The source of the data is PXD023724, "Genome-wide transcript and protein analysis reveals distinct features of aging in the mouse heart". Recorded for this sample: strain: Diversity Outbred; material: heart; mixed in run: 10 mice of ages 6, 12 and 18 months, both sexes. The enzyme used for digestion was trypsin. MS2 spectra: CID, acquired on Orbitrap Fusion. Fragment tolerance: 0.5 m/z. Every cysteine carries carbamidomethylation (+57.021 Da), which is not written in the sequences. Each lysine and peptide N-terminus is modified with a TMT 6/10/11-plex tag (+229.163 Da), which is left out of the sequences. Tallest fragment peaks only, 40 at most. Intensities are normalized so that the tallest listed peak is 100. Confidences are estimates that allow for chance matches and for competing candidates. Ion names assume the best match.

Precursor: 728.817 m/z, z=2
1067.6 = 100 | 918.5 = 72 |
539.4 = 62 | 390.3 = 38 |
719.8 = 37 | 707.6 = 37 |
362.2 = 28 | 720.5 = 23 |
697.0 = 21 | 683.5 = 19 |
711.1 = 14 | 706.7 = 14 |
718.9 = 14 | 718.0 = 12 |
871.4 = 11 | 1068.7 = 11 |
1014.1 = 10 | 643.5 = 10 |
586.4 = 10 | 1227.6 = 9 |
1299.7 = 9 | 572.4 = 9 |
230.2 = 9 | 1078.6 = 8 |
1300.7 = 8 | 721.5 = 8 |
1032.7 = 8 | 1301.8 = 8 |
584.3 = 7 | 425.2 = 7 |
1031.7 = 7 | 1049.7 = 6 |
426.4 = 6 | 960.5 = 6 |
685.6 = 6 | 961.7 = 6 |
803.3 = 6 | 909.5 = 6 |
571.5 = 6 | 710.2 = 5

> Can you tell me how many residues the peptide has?
It contains 10 residues.

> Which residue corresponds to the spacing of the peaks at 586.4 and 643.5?
Delta = 57.1; match: glycine (G) (residue mass 57.0).

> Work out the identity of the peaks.
1067.6 -> y9; 918.5 -> b6; 539.4 -> y4; 390.3 -> b1; 719.8 -> precursor-H2O²⁺; 362.2 -> a1 or y3-NH3; 871.4 -> y7; 1068.7 -> y9 iso1; 643.5 -> b4; 586.4 -> b3; 1078.6 -> b7; 1049.7 -> y9-H2O

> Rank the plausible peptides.
#1 CPVGCDCFGR - 99%

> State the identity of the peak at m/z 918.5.
The peak at m/z 918.5 is b6: the first 6 residues (CPVGCD), charge 1+.

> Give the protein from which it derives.
Carboxypeptidase N subunit 2 (Cpn2, Q9DBB9), residues 22 to 31.